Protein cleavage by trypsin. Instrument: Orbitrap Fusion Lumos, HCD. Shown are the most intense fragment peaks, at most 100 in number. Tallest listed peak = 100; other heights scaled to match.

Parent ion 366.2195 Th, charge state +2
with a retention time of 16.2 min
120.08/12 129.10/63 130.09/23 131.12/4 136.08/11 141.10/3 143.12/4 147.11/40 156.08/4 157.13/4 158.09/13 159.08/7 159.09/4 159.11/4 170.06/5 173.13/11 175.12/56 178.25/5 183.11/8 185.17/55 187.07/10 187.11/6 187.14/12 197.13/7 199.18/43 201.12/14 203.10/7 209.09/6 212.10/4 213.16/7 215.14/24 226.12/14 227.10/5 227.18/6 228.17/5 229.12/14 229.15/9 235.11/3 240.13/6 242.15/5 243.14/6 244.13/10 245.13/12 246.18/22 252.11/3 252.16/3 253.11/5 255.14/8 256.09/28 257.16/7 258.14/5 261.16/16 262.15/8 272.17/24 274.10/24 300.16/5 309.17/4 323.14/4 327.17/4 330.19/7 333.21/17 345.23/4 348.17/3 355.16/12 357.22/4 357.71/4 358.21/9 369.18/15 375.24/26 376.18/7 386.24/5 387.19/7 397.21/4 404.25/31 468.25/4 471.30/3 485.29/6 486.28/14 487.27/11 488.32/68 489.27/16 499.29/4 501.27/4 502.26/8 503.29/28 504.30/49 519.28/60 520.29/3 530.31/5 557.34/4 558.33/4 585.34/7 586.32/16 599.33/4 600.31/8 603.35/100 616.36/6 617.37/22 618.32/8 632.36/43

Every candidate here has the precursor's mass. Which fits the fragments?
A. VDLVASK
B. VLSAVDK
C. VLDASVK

VLDASVK, choice C. Matched b and y ions: 4 for A, 5 for B and 7 for C.

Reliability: 99%
Fragment ions:
y1-H2O+	129.10
y1-NH3+	130.09
y1+	147.11
a2+	185.17
b2+	213.16
y2-H2O+	228.17
y2-NH3+	229.15
y2+	246.18
int DAS-H2O	256.09
int DAS	274.10
int LDA	300.16
y3+	333.21
y4-H2O+	386.24
int LDAS	387.19
y4+	404.25
b5-H2O+	468.25
y5-H2O+	501.27
y5+	519.28
y6+	632.36